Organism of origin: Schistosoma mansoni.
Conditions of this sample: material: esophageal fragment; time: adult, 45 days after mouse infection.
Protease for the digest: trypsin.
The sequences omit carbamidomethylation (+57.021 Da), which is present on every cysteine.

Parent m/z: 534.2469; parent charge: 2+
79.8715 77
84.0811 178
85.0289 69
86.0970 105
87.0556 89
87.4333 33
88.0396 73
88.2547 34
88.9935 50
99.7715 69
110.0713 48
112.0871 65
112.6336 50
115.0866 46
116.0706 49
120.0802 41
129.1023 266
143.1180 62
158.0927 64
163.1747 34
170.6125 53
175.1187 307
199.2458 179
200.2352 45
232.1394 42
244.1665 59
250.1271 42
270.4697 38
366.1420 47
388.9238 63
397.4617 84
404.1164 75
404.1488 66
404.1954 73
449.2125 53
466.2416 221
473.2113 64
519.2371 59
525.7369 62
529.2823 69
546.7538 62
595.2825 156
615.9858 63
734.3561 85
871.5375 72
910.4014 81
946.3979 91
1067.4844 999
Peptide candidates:
1. NSDRESFGR (prob. 0.98)
Modifications: none
Molecular formula: C42H66N16O17
Calculated mass: 1066.4792 Da
Precursor mass error: +0.1 ppm
Explained intensity: 48%
Bonds covered: 4 of 8
Protein's organism: Schistosoma mansoni
Measured neutral mass: 1066.479 Da
Stretches of unproven order: N1-R4, S6-F7
Identified fragments:
79.8715 77 <none>
84.0811 178 <none>
85.0289 69 <none>
86.0970 105 <none>
87.0556 89 <a1>
87.4333 33 <none>
88.0396 73 <imm. D>
88.2547 34 <none>
88.9935 50 <none>
99.7715 69 <none>
110.0713 48 <none>
112.0871 65 <imm. R-NH3>
112.6336 50 <none>
115.0866 46 <none>
116.0706 49 <none>
120.0802 41 <imm. F>
129.1023 266 <none>
143.1180 62 <none>
158.0927 64 <y1-NH3>
163.1747 34 <none>
170.6125 53 <none>
175.1187 307 <y1>
199.2458 179 <none>
200.2352 45 <none>
232.1394 42 <y2>
244.1665 59 <none>
250.1271 42 <none>
270.4697 38 <none>
366.1420 47 <none>
388.9238 63 <none>
397.4617 84 <none>
404.1164 75 <none>
404.1488 66 <none>
404.1954 73 <none>
449.2125 53 <y4-NH3>
466.2416 221 <y4>
473.2113 64 <b4>
519.2371 59 <none>
525.7369 62 <prec-NH3^2+>
529.2823 69 <none>
546.7538 62 <none>
595.2825 156 <y5>
615.9858 63 <none>
734.3561 85 <y6-NH3>
871.5375 72 <none>
910.4014 81 <none>
946.3979 91 <none>
1067.4844 999 <prec>